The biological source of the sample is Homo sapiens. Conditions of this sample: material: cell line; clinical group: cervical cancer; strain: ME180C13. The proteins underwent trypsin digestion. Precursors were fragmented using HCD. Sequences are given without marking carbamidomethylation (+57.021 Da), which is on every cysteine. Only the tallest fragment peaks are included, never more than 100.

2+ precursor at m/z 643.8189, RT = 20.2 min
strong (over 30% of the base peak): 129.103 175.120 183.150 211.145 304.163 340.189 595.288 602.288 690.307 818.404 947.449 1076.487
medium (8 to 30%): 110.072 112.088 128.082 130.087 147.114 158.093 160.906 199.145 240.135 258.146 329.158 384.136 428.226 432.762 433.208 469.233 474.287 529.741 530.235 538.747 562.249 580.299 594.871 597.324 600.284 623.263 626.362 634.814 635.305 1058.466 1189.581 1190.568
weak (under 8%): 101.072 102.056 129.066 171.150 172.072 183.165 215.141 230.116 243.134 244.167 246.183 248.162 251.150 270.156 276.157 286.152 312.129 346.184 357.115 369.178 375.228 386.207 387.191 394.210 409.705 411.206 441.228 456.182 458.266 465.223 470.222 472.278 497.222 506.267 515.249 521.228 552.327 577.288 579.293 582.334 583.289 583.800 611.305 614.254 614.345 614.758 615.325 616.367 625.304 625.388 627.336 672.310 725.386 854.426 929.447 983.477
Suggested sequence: PLEEKQEEER (0.99)
Chemical formula: C53H87N15O22 | Monoisotopic mass: 1285.6150 Da | Share of listed intensity explained: 63% | Neutral mass: 1285.623 Da | Order taken from the database: none
Fragment matches: 175.120: y1, 304.163: y2, 433.208: y3, 562.249: y4, 690.307: y5, 818.404: y6, 409.705: y6++, 947.449: y7, 1076.487: y8, 538.747: y8++, 1189.581: y9, 595.288: y9++, 211.145: b2, 340.189: b3, 469.233: b4, 597.324: b5, 725.386: b6, 854.426: b7, 983.477: b8, 158.093: y1-NH3, 286.152: y2-H2O, 929.447: y7-H2O, 465.223: y7-H2O++, 1058.466: y8-H2O, 529.741: y8-H2O++, 530.235: y8-NH3++, 580.299: b5-NH3, 183.150: a2, 634.814: precursor-H2O++, 635.305: precursor-NH3++, 215.141: int LE-CO, 240.135: int EK-H2O, 243.134: int LE, 258.146: int EK, 369.178: int EEK-H2O, 386.207: int EKQ, 387.191: int EEK, 515.249: int EEKQ, 101.072: imm. Q, 102.056: imm. E, 112.088: imm. R-NH3